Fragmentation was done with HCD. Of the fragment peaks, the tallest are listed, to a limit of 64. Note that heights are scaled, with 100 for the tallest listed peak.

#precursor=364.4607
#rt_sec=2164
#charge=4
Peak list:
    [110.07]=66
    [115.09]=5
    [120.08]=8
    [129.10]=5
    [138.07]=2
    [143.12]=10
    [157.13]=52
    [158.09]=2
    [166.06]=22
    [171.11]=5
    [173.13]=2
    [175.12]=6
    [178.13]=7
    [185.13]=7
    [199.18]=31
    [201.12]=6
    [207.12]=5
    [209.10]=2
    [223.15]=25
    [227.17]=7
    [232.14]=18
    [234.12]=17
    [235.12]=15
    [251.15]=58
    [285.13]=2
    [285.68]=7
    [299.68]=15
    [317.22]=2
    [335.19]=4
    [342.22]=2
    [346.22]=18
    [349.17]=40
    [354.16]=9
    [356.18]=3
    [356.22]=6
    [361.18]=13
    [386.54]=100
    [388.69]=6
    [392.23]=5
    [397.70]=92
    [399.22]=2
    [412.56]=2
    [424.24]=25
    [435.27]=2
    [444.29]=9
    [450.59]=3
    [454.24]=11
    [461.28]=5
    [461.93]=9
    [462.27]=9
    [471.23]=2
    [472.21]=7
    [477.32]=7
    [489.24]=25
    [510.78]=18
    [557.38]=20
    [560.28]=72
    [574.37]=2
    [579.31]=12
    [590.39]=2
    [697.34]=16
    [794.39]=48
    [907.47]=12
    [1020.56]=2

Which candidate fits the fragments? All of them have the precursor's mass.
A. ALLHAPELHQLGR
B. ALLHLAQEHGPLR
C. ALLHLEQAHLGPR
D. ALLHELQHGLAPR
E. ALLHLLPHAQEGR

Choose E, ALLHLLPHAQEGR.

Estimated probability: 99%
Peaks accounted for: 175.12 is y1 | 232.14 is y2 | 361.18 is y3 | 489.24 is y4 | 560.28 is y5 | 697.34 is y6 | 349.17 is y6 2+ | 794.39 is y7 | 397.70 is y7 2+ | 907.47 is y8 | 454.24 is y8 2+ | 1020.56 is y9 | 510.78 is y9 2+ | 579.31 is y10 2+ | 386.54 is y10 3+ | 424.24 is y11 3+ | 461.93 is y12 3+ | 185.13 is b2 | 435.27 is b4 | 158.09 is y1-NH3 | 471.23 is y4-H2O | 472.21 is y4-NH3 | 388.69 is y7-H2O 2+ | 157.13 is a2 | 199.18 is int LL-CO | 207.12 is int PH-CO | 209.10 is int HA | 223.15 is int LH-CO | 227.17 is int LL | 235.12 is int PH | 251.15 is int LH | 461.28 is int HLLP | 477.32 is int LLHL | 110.07 is Imm-H | 462.27 is y12 3+ isotope